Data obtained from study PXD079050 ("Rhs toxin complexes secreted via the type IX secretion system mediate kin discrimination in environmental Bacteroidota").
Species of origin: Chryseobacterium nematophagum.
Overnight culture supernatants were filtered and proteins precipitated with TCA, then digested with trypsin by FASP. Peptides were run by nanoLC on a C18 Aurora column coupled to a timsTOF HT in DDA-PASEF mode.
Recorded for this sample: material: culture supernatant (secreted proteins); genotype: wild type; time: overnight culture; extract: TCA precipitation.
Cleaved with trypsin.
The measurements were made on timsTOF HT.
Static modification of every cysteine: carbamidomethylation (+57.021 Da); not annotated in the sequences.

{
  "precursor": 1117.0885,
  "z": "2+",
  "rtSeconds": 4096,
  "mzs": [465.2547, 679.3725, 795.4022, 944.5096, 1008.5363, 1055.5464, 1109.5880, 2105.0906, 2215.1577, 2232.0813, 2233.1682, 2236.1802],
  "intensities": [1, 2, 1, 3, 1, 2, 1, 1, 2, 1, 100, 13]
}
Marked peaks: 679.3725 (y6+); 1055.5464 (y10+); 2105.0906 (y19+); 795.4022 (b7+)
Suggested sequence: GAYFIKDNVAVGGYVTLGFNK (90%)
Modifications: none
Intensity explained: 5%
Bonds covered: 4 of 20
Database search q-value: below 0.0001
Precursor neutral mass: 2232.162 Da
Stretches of unproven order: G1-A2, Y3-D7, N8-V11, G12-V15, T16-K21